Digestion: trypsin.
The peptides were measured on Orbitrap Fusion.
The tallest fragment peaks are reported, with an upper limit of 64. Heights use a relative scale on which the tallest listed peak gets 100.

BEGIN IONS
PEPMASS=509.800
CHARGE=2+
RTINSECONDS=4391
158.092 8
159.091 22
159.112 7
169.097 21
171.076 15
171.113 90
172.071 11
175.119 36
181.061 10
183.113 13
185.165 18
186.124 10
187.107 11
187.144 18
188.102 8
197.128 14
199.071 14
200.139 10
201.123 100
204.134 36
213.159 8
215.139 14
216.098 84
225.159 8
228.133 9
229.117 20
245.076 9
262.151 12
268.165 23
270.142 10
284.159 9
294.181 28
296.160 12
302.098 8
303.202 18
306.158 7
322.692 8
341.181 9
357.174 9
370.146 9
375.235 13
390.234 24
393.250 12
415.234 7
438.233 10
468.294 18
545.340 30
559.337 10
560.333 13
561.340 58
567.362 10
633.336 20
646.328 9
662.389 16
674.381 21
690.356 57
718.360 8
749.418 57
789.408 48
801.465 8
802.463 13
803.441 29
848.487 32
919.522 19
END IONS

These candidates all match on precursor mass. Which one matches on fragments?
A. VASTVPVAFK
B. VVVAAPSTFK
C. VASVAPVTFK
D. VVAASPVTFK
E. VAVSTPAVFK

Which one? E, VAVSTPAVFK. b and y ions that find a matching peak: 5 for A, 2 for B, 5 for C, 3 for D and 8 for E.

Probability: 99%
Assignments: b2 at 171.113, y5 at 561.340, y7 at 749.418, y8 at 848.487, y2 at 294.181, int(PAV) at 268.165, y9 at 919.522, y6 at 662.389, y3 at 393.250, int(TPA) at 270.142, int(STPA) at 357.174, y6-H2O++ at 322.692, int(PAVF) at 415.234
Apparently also in the isolation window: TNLGGWSVGK, 2+, precursor 509.77. Ions: y2 at 204.134, b2 at 216.098, y3 at 303.202, y4 at 390.234, y6 at 633.336, y7 at 690.356, y8 at 803.441